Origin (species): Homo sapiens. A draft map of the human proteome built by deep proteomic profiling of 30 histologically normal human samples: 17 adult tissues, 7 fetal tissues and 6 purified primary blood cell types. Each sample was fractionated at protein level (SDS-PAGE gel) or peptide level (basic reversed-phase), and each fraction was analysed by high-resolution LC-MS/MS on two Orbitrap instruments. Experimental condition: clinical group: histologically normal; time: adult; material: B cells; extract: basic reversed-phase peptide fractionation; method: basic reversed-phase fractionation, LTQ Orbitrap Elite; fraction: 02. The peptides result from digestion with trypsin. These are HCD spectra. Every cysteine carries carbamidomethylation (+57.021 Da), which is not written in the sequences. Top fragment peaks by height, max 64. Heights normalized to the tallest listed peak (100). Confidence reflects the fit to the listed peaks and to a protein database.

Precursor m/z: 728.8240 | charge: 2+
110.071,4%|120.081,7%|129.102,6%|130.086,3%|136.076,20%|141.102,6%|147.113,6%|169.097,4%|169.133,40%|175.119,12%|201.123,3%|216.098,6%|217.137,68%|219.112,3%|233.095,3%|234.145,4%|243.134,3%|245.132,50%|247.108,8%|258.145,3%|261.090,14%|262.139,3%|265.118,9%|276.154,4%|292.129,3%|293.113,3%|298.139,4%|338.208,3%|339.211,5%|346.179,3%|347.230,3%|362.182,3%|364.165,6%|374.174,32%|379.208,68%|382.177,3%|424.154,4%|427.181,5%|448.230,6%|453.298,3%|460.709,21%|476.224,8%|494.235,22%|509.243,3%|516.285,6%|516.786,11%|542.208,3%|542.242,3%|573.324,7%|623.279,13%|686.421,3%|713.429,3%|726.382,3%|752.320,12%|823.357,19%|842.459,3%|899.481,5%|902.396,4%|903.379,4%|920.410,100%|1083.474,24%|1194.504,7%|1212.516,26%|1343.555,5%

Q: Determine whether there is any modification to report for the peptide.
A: Yes, this peptide carries deamidation on N9.

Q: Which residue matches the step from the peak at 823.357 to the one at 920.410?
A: For a gap of 97.053, the match is proline (P), with residue mass 97.053.

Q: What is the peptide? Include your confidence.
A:
  LMEYPAEEN(+0.98)GFR, very high

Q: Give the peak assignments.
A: 120.081 is immonium F | 136.076 is immonium Y | 141.102 is int PA-CO | 169.097 is int PA | 175.119 is y1 | 217.137 is a2 | 233.095 is int ME-CO | 245.132 is b2 | 261.090 is int ME | 265.118 is int EY-CO | 293.113 is int EY | 298.139 is int PAE | 346.179 is a3 | 362.182 is y3-NH3 | 374.174 is b3 | 379.208 is y3 | 424.154 is int MEY | 427.181 is int PAEE | 460.709 is y8++ | 476.224 is y4-H2O | 494.235 is y4 | 542.208 is int PAEEN(+0.98) | 542.242 is y9++ | 623.279 is y5 | 752.320 is y6 | 823.357 is y7 | 902.396 is y8-H2O | 903.379 is y8-NH3 | 920.410 is y8 | 1083.474 is y9 | 1194.504 is y10-H2O | 1212.516 is y10 | 1343.555 is y11